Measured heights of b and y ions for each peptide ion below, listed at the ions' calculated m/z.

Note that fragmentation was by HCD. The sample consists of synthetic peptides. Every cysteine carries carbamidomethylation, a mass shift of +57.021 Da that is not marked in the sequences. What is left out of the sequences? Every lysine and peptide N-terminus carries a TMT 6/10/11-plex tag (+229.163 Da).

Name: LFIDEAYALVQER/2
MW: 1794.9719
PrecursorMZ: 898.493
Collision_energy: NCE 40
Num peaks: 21
175.119 68 y1
304.162 10 y2
343.254 100 b1
432.220 14 y3
490.323 57 b2
531.289 11 y4
603.407 19 b3
644.373 5 y5
715.410 13 y6
718.434 47 b4
847.476 39 b5
878.473 10 y7
918.513 53 b6
949.510 24 y8
1078.553 43 y9
1081.577 17 b7
1152.614 21 b8
1193.580 13 y10
1306.664 13 y11
1364.766 4 b10
1453.732 15 y12

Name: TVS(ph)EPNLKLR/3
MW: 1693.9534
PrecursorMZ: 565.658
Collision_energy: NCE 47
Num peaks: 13
175.119 100 y1
288.203 17 y2
323.234 2 y3²⁺
331.218 65 b1
379.776 6 y4²⁺
430.286 30 b2
436.798 3 y5²⁺
485.324 91 y6²⁺
549.845 3 y7²⁺
645.461 5 y3
758.545 2 y4
872.588 4 y5
969.641 21 y6

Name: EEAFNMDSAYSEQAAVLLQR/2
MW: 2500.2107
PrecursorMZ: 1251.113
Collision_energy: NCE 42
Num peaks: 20
175.119 42 y1
303.178 7 y2
359.213 66 b1
416.262 9 y3
488.255 100 b2
529.346 12 y4
559.292 56 b3
628.414 4 y5
699.451 4 y6
706.361 29 b4
770.488 6 y7
820.404 36 b5
898.547 9 y8
951.444 8 b6
1027.589 4 y9
1066.471 20 b7
1114.621 5 y10
1153.503 8 b8
1224.540 8 b9
1435.754 9 y13

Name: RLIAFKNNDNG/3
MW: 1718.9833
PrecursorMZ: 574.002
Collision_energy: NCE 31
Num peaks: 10
190.082 50 y2
250.181 50 b2²⁺
342.242 50 b4²⁺
594.405 75 b6²⁺
612.439 25 b3
651.427 50 b7²⁺
708.448 75 b8²⁺
765.961 100 b9²⁺
890.453 50 y6
1108.558 25 y8